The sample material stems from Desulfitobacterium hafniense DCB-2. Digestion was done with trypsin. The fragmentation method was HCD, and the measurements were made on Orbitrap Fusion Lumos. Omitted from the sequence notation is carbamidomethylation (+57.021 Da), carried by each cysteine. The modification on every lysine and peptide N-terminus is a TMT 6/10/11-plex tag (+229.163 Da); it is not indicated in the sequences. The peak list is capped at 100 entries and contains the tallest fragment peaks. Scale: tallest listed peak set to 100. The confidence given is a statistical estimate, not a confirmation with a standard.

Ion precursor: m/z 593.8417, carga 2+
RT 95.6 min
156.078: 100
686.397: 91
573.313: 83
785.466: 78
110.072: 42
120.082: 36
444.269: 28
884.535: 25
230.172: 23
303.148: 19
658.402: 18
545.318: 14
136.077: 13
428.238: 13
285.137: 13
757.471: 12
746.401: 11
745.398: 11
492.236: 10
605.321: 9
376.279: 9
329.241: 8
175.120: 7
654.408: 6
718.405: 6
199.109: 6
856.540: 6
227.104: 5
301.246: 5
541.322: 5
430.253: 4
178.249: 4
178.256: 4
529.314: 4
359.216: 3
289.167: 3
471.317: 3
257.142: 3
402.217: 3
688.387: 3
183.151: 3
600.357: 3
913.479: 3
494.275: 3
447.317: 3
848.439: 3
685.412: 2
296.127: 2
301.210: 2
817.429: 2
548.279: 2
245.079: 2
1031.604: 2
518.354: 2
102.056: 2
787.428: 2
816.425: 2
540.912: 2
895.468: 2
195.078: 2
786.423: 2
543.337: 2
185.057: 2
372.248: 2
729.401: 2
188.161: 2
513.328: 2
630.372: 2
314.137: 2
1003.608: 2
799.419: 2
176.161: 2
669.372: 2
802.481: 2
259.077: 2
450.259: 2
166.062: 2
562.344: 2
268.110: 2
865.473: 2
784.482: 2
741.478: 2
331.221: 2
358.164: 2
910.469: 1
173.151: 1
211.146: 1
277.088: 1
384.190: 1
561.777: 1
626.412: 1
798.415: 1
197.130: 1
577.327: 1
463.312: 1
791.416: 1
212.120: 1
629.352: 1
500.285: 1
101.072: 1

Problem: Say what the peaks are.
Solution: 156.078 -> y1 +H, 303.148 -> y2 +F, 402.217 -> y3 +V, 329.241 -> b1 +V, 444.269 -> b2 +D, 573.313 -> b3 +E, 686.397 -> b4 +I, 785.466 -> b5 +V, 884.535 -> b6 +V, 1031.604 -> b7 +F, 285.137 -> y2-H2O, 301.246 -> a1, 545.318 -> a3, 658.402 -> a4, 757.471 -> a5, 856.540 -> a6, 1003.608 -> a7, 245.079 -> int(DE), 358.164 -> int(DEI), 102.056 -> imm. E, 110.072 -> imm. H, 120.082 -> imm. F, 230.172 -> whole tag

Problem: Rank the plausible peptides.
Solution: VDEIVVFH
Confidence in the match: very strong
Competing matches: none

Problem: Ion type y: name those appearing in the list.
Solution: y1, y2 and y3.

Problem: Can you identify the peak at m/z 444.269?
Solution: What appears at m/z 444.269 is b2, namely the first 2 residues (VD), charge 1+.